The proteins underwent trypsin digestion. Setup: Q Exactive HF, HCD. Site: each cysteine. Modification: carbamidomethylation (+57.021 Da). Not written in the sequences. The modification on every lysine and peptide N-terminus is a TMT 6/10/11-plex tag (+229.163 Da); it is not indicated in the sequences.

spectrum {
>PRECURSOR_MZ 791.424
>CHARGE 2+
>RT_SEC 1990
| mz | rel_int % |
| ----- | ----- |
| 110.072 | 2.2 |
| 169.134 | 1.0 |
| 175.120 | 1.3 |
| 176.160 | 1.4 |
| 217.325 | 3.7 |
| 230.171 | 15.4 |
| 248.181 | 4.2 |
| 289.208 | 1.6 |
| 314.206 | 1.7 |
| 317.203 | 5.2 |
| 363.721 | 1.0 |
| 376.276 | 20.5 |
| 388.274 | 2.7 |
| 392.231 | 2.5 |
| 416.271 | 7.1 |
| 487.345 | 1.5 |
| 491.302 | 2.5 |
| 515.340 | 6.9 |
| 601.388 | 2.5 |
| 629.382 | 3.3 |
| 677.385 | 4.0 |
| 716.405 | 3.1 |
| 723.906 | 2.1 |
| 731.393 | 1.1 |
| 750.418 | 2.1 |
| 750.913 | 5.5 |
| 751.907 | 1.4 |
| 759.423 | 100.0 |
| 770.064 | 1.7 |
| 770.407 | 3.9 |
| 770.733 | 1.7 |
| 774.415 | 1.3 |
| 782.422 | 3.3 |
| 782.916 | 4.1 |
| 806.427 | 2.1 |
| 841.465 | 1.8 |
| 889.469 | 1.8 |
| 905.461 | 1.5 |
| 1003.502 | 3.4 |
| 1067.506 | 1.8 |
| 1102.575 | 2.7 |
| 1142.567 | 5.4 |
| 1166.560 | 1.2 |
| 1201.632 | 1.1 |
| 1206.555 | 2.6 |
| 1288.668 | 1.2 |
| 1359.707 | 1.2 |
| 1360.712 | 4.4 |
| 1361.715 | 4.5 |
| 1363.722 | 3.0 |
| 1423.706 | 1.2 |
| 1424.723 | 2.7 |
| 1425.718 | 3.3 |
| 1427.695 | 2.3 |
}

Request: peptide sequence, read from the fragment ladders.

The precursor, m/z 791.424 with charge state 2+, has neutral mass 1580.833 Da.

y series from the C-terminal end, starting value H2O + H+ (19.018):
y1 376.276: +357.258 = K(+229.16)
y2 491.302: +115.026 = D
y3 677.385: +186.083 = W
y4 806.427: +129.042 = E
y6 1067.506: +261.079 = a mass that would fit C(+57.02) + T, or M(+15.99) + N
Subtracting the last y ion from MH+: 514.33 = an unassigned stretch

Here is the b series, read from the N-terminus and starting from a proton (1.007):
b1 317.203: +316.196 = S with the terminal +229.16
b2 416.271: +99.068 = V
b3 515.340: +99.069 = V
b4 629.382: +114.042 = N
b6 905.461: +276.079 = a mass that would fit E + M(+15.99)
Step from the last b ion to MH+ less water: 658.37 = an unassigned stretch

The complement of y 806.427 lies 147.04 from b 629.382: M(+15.99)

This spectrum was matched to SVVNM(ox)EWDK, which has a computed mass of 1580.827 Da.

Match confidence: 99%
Ion assignments:
m/z 230.171: whole tag
m/z 289.208: a1
m/z 317.203: b1
m/z 376.276: y1
m/z 388.274: a2
m/z 416.271: b2
m/z 487.345: a3
m/z 491.302: y2
m/z 515.340: b3
m/z 601.388: a4
m/z 629.382: b4
m/z 677.385: y3
m/z 759.423: prec-CH4SO²⁺
m/z 782.422: prec-H2O²⁺
m/z 782.916: prec-NH3²⁺
m/z 806.427: y4
m/z 841.465: b6-CH4SO
m/z 905.461: b6
m/z 1003.502: y6-CH4SO
m/z 1067.506: y6
m/z 1102.575: y7-CH4SO
m/z 1142.567: b8-CH4SO